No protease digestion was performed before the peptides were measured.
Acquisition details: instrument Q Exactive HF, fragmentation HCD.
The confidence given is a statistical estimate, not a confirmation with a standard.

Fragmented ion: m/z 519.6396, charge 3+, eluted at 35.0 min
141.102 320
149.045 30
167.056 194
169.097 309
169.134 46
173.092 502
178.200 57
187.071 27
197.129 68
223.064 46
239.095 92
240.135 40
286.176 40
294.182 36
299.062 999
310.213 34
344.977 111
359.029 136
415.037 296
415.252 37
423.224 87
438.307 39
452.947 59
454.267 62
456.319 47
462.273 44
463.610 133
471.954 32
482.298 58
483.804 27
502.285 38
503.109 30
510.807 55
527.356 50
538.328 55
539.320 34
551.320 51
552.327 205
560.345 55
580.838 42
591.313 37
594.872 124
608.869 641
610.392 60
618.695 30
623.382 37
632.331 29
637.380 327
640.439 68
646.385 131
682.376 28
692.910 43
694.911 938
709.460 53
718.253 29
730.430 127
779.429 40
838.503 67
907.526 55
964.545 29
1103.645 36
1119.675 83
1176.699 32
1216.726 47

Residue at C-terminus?
Proline, symbol P.

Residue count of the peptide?
15 residues.

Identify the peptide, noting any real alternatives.
PAPPVEKEVKPVIGP - 0.99

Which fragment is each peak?
y2 = 173.09, y3 = 286.18, y5 = 482.30, y6 = 610.39, y7 = 709.46, y8 = 838.50, y9 2+ = 483.80, y12 2+ = 646.39, y13 2+ = 694.91, y13 3+ = 463.61, y14 2+ = 730.43, b2 = 169.10, b5 = 462.27, b6 = 591.31, b13 2+ = 692.91, y10-H2O 2+ = 539.32, y11-H2O = 1176.70, y12-H2O 2+ = 637.38, a2 = 141.10, internal PV-CO = 169.13, internal PV = 197.13, internal PPV = 294.18, internal PVI = 310.21, internal PPVE = 423.22, internal KPVI = 438.31, internal PVEK = 454.27, internal PPVEK = 551.32, internal PVEKEV = 682.38